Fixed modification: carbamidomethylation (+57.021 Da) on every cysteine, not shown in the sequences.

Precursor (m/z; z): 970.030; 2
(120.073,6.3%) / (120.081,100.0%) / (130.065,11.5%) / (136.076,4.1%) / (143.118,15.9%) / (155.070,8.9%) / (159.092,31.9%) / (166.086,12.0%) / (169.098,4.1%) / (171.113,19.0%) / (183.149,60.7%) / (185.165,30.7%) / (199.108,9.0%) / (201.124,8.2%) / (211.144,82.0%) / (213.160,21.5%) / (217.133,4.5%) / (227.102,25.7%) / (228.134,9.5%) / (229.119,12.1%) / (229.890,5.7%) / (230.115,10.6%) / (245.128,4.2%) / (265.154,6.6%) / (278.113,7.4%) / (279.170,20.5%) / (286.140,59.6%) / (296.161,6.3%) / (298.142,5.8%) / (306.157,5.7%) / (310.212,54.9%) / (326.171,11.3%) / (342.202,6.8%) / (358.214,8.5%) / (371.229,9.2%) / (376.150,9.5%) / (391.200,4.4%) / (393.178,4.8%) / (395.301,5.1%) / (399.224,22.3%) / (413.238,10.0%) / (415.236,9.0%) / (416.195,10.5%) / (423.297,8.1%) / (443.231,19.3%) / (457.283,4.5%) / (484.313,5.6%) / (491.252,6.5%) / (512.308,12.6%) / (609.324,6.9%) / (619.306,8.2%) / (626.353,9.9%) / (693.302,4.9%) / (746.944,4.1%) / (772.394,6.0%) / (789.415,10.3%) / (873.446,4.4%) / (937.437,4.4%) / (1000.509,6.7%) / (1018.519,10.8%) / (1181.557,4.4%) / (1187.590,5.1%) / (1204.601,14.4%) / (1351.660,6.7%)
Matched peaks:
120.081 → F immonium
136.076 → Y immonium
143.118 → a2
159.092 → W immonium
166.086 → y1
171.113 → b2
183.149 → int. PI-CO
185.165 → int. IV-CO
201.124 → int. DL-CO
211.144 → int. PI
213.160 → int. IV
217.133 → int. FP-CO
228.134 → int. LN
229.119 → int. DL
230.115 → int. TQ
245.128 → int. FP
278.113 → int. NY
279.170 → y2
286.140 → b3
310.212 → int. PIV
342.202 → int. DLL
358.214 → int. FPI
371.229 → a4
391.200 → int. LNY
393.178 → int. YTQ
399.224 → b4
416.195 → int. TQW
423.297 → int. PIVI
457.283 → int. FPIV
484.313 → a5
512.308 → b5
609.324 → b6-NH3
626.353 → b6
772.394 → b7-NH3
789.415 → b7
1000.509 → b9-H2O
1018.519 → b9
1204.601 → b10
1351.660 → b11
Call: AVDLLNYTQWFPIVIF [0.99]
Modifications: none
Formula: C97H139N19O23
Explained intensity: 79%
Cleavages seen: 11 of 15
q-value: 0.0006
From protein: Tight junction protein 2 (TJP2, Q9UDY2)
Protein positions: 797-812
Organism: Homo sapiens
Residues the ladder does not order: A1-V2, T8-Q9, P12-V14

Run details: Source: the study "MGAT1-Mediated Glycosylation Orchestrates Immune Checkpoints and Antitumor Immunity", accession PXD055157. Source species: Homo sapiens. Recorded for this sample: strain: MDA-MB-468; material: cell lysate; extract: anti-Flag immunopurification, on-bead digest. The proteins were cleaved with trypsin. Fragmentation by HCD; spectra measured on Q Exactive Plus.